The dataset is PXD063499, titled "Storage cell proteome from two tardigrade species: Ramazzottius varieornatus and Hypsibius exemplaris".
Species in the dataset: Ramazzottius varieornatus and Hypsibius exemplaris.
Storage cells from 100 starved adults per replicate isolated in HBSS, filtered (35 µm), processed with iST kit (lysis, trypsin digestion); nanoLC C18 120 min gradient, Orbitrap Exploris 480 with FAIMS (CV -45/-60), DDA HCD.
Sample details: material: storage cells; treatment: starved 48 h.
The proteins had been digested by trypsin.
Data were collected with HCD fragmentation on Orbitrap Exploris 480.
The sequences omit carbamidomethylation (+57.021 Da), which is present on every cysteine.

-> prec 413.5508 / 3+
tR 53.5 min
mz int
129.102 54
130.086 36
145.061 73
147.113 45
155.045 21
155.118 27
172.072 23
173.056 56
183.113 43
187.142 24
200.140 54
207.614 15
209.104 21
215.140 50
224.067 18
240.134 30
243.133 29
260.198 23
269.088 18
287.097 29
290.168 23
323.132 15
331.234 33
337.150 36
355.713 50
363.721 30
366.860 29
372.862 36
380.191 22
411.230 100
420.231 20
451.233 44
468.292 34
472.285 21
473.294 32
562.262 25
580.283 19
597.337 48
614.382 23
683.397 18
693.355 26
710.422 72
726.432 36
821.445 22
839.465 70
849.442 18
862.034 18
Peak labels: 147.113 -> y1 +K, 260.198 -> y2 +L, 331.234 -> y3 +A, 468.292 -> y4 +H, 597.337 -> y5 +E, 710.422 -> y6 +L, 355.713 -> y6^2, 839.465 -> y7 +E, 420.231 -> y7^2, 173.056 -> b2 +DG, 287.097 -> b3 +N, 129.102 -> y1-18, 130.086 -> y1-17, 290.168 -> y5-18^2, 821.445 -> y7-18, 411.230 -> y7-18^2, 155.045 -> b2-18, 269.088 -> b3-18, 145.061 -> a2, 172.072 -> GN internal, 209.104 -> HA internal, 215.140 -> IE-28 internal, 243.133 -> IE internal, 380.191 -> LEH internal, 451.233 -> LEHA internal
Candidates, best first:
  DGNIELEHALK 99%
PTMs: none
Error: +0.2 ppm
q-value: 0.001
Residues whose order the peaks leave open: D1-G2